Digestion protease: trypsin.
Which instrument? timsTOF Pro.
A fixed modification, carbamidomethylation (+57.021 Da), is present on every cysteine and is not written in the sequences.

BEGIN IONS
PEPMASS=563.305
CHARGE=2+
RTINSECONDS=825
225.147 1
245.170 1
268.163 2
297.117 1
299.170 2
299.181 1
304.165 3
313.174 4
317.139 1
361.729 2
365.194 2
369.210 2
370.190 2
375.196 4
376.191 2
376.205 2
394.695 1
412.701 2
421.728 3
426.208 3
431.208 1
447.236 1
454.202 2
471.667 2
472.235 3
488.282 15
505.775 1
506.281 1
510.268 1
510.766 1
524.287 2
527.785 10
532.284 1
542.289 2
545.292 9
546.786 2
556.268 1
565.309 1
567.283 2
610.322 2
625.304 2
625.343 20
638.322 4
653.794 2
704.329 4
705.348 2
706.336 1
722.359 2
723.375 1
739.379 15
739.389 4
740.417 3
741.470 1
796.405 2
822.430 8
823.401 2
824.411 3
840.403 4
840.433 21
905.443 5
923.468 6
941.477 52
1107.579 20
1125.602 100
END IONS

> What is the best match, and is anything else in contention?
1) ALTTNHIAER | confident, 99%

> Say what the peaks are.
ion	m/z
y2	304.165
y3	375.196
y4	488.282
y5	625.343
y5^2	313.174
y6	739.389
y6^2	370.190
y7	840.433
y8	941.477
y9^2	527.785
b6	638.322
b7^2	376.205
y6-NH3	722.359
y7-H2O	822.430
y7-NH3	823.401
y8-H2O	923.468
b3-H2O	268.163
b4-H2O	369.210
precursor	1125.602
int. NHI	365.194
int. TTNH	454.202

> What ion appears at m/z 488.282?
The peak at m/z 488.282 is y4: the last 4 residues (IAER), charge 1+.

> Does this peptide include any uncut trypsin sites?
It has none.